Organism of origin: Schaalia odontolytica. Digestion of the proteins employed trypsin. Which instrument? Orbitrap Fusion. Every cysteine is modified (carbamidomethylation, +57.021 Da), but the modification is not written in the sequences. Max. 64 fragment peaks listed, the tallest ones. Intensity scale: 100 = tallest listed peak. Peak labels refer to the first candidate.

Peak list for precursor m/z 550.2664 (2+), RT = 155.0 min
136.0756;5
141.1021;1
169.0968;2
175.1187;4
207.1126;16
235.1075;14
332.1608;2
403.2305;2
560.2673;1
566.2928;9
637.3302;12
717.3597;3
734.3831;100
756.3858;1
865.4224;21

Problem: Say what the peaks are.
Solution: 175.1187 y1 +R, 403.2305 y3 +LD, 566.2928 y4 +Y, 637.3302 y5 +A, 734.3831 y6 +P, 865.4224 y7 +M, 235.1075 b2 +AY, 717.3597 y6-17, 207.1126 a2, 141.1021 PA-28 internal, 169.0968 PA internal, 332.1608 PAY internal, 560.2673 PAYLD internal, 136.0756 Y immonium

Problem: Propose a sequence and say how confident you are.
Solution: AYMPAYLDR
Conf.: 99%
Close rivals: n/a